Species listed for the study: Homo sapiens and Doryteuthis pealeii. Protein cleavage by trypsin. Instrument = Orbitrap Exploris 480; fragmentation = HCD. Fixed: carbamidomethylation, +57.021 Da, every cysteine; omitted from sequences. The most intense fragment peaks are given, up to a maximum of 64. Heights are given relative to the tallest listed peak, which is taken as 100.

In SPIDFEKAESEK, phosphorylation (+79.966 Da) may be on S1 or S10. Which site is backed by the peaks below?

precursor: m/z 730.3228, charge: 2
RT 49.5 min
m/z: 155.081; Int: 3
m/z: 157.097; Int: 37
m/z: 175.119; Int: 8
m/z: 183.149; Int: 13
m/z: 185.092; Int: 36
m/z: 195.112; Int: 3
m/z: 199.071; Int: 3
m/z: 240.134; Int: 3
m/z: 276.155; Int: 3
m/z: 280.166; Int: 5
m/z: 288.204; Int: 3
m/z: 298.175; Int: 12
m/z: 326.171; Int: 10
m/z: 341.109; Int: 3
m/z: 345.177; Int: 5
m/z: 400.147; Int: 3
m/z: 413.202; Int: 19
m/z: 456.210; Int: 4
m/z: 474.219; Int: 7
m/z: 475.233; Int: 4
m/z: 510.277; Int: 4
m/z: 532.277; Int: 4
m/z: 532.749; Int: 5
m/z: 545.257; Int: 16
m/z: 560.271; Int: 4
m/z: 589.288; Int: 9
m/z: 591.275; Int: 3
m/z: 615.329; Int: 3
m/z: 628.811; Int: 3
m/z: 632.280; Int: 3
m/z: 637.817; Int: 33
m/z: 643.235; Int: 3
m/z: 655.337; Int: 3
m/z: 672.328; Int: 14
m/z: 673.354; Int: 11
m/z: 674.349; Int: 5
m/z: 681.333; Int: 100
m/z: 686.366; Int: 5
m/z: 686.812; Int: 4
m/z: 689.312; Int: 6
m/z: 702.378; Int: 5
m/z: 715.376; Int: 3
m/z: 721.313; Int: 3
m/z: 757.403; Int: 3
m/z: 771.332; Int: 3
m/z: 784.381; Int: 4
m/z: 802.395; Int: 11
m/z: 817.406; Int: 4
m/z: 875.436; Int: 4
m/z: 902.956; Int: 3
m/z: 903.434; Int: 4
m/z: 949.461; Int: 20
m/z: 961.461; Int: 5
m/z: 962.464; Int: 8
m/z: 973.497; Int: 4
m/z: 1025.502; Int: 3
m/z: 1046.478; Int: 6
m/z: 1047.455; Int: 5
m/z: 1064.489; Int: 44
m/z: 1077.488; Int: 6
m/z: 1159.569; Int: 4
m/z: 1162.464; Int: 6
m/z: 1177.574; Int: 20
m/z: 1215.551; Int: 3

Modification site S10, peptide SPIDFEKAES[+79.9663]EK. With the modification on S10 there is a fit to b2 at 185.092, b3 at 298.175 and b4 at 413.202; with it on S1 there is not.

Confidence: 99%
Fragment matches:
| m/z | ion |
|---|---|
| 157.097 | a2 |
| 185.092 | b2 |
| 276.155 | y2 |
| 280.166 | b3-H2O |
| 298.175 | b3 |
| 326.171 | PID internal |
| 345.177 | y3-H3PO4 |
| 413.202 | b4 |
| 474.219 | y4-H3PO4 |
| 475.233 | y8-H3PO4++ |
| 532.277 | a5 |
| 532.749 | y9-H3PO4++ |
| 545.257 | y5-H3PO4 |
| 560.271 | b5 |
| 589.288 | y10-H3PO4++ |
| 637.817 | y11-H3PO4++ |
| 643.235 | y5 |
| 673.354 | y6-H3PO4 |
| 681.333 | precursor-H3PO4++ |
| 686.812 | y11++ |
| 689.312 | b6 |
| 721.313 | precursor-H2O++ |
| 771.332 | y6 |
| 802.395 | y7-H3PO4 |
| 817.406 | b7 |
| 949.461 | y8-H3PO4 |
| 1064.489 | y9-H3PO4 |
| 1162.464 | y9 |
| 1177.574 | y10-H3PO4 |
| 1215.551 | b11-H3PO4 |